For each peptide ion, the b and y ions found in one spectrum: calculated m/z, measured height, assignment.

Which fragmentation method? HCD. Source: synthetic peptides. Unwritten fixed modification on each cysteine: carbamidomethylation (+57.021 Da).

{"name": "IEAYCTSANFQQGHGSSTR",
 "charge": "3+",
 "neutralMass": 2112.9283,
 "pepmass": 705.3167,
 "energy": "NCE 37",
 "peak_list": [[175.119, 23, "y1"], [243.134, 100, "b2"], [276.167, 4, "y2"], [314.171, 31, "b3"], [363.199, 7, "y3"], [450.231, 11, "y4"], [477.234, 4, "b4"], [507.252, 44, "y5"], [552.763, 9, "y10²⁺"], [609.784, 11, "y11²⁺"], [644.311, 14, "y6"], [645.303, 16, "y12²⁺"], [688.819, 7, "y13²⁺"], [701.333, 52, "y7"], [739.343, 15, "y14²⁺"], [819.358, 7, "y15²⁺"], [829.391, 36, "y8"], [957.450, 30, "y9"], [1104.518, 17, "y10"], [1218.561, 20, "y11"], [1289.598, 9, "y12"], [1376.630, 11, "y13"], [1477.678, 10, "y14"]]}

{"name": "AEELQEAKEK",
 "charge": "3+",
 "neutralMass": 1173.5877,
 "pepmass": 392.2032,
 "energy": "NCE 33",
 "peak_list": [[147.113, 53, "y1"], [201.087, 80, "b2"], [276.155, 51, "y2"], [330.130, 14, "b3"], [404.250, 50, "y3"], [423.240, 34, "y7²⁺"], [475.287, 95, "y4"], [604.330, 100, "y5"], [732.389, 74, "y6"], [845.473, 32, "y7"]]}

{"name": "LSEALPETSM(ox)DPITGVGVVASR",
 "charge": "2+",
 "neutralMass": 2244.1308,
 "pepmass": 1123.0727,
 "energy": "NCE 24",
 "peak_list": [[175.119, 3, "y1"], [201.123, 3, "b2"], [262.151, 6, "y2"], [333.188, 14, "y3"], [401.203, 46, "b4"], [432.257, 11, "y4"], [514.287, 27, "b5"], [588.346, 19, "y6"], [687.415, 4, "y7"], [740.383, 3, "b7"], [744.436, 8, "y8"], [841.430, 4, "b8"], [845.484, 11, "y9"], [866.433, 100, "y17²⁺"], [922.975, 13, "y18²⁺"], [958.493, 4, "y19²⁺"], [1055.621, 24, "y11"], [1075.498, 4, "b10"], [1170.648, 5, "y12"], [1190.525, 4, "b11"], [1317.683, 4, "y13"], [1400.661, 5, "b13"], [1404.715, 9, "y14"], [1505.763, 9, "y15"], [1731.858, 46, "y17"]]}